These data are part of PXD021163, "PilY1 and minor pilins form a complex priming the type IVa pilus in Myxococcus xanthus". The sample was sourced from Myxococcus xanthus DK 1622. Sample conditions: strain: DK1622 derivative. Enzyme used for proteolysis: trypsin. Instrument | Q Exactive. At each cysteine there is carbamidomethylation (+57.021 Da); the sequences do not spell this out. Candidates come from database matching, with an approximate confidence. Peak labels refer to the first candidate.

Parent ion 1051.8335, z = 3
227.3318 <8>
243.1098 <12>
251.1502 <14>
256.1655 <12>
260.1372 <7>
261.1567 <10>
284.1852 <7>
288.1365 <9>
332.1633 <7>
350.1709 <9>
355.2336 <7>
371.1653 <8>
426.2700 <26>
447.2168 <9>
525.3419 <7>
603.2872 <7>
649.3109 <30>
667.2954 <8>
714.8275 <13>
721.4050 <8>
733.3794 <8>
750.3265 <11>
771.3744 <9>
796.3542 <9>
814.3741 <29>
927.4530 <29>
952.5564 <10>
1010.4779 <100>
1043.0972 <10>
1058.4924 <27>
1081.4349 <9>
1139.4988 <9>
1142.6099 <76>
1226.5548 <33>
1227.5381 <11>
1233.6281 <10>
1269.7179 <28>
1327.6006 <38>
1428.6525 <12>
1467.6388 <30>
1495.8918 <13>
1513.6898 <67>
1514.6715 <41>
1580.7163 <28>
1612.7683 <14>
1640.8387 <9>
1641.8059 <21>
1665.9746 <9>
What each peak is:
mz,ion
261.1567,y2 +NK
447.2168,y4 +AD
649.3109,y6 +TT
1010.4779,y9 +PTY
1139.4988,y10 +E
1226.5548,y11 +S
1327.6006,y12 +T
1513.6898,y13 +W
1612.7683,y14 +V
251.1502,b2 +LH
667.2954,b6
814.3741,b7 +F
927.4530,b8 +L
1058.4924,b9 +M
1428.6525,b13
714.8275,b13++
771.3744,b14++ +L
1640.8387,b15 +V
796.3542,b7-H2O
243.1098,internal QGG
260.1372,internal WT-CO
288.1365,internal WT
371.1653,internal QGGQ
Possible identities:
#1 LHTEDAFLMQGGQLVWTSEPTYTTADNK (confidence 0.99)
Theoretical neutral mass: 3152.4761 Da
Precursor mass error: +0.8 ppm
Explained intensity: 55%
Protein match: TonB dependent receptor (MXAN_5023, Q1D2E5)
Residues: 476-503
Organism: Myxococcus xanthus
Measured neutral mass: 3152.479 Da